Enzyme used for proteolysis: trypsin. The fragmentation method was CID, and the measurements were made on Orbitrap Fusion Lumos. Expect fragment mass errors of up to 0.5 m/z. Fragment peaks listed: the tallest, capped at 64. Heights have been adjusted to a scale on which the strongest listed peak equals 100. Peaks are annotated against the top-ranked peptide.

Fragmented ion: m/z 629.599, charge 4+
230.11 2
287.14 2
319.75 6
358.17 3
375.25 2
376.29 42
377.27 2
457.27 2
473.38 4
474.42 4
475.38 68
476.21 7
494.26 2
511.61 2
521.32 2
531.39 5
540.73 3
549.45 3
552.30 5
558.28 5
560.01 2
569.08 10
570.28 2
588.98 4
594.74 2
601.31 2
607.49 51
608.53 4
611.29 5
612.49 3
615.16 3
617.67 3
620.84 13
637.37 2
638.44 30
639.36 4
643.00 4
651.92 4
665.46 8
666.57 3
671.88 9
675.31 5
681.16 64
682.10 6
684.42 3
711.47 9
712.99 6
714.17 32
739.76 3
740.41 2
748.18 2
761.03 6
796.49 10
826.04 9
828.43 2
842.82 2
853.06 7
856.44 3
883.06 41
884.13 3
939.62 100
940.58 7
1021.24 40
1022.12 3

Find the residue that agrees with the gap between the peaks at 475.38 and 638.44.
The step is 163.06; tyrosine (Y) has residue mass 163.06 and matches it.

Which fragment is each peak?
ion	m/z
y1 +K(+229.16)	376.29
y2 +V	475.38
y3 +Y	638.44
y10^2+	651.92
b2 +(+42.01)-ML	287.14
b3 +A	358.17
b7	856.44
b8^2+ +K(+229.16)	607.49
b10^2+ +PG	684.42
b11^2+ +G	712.99
b13^2+ +PE	826.04
b14^2+ +N	883.06
b15^2+ +L	939.62
b16^2+ +Y	1021.24
b16^3+	681.16
b17^3+ +V	714.17
b15-H2O^3+	620.84
y1 M+1	377.27
y2 M+1	476.21
y3 M+1	639.36

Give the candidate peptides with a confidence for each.
- (+42.01)-MLAVHFDK(+229.16)PGGPENLYVK(+229.16): very high

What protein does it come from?
Quinone oxidoreductase PIG3 (TP53I3, Q53FA7), residues 1 to 18.

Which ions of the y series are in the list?
y1, y2, y3 and y10.